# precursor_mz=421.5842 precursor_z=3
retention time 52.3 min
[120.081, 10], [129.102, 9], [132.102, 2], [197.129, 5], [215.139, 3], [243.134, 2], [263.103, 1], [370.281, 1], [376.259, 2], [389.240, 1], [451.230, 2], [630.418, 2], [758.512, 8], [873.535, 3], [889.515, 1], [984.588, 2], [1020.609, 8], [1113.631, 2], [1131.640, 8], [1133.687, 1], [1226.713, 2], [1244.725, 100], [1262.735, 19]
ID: ELFDKKLKEL
Confidence in the match: almost certain
Error: +2.0 ppm
Share of listed intensity explained: 37%
Cleavages seen: 7 of 9
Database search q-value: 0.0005
Organism: Homo sapiens
Residues whose order the peaks leave open: K6-L7, K8-E9
Assigned peaks: {"precursor": 1262.735, "F immonium": 120.081, "y6": 758.512, "y8": 1020.609, "b9": 1131.640, "a2": 215.139, "y7": 873.535, "b2": 243.134, "y5": 630.418, "b9-H2O": 1113.631, "y1": 132.102, "b8-H2O": 984.588, "y9": 1133.687, "y3": 389.240, "int. KKL": 370.281}

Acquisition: Taxon: Homo sapiens. Sample conditions: run type: fraction series; strain: SK-N-MC expressing HLA-A*02:01; material: cells; health: Ewing sarcoma; treatment: untreated; extract: HLA class I peptides (bb7.2 immunoprecipitation); fraction: 2. No digest: the peptides were measured without adding a protease. Acquired on Orbitrap Fusion.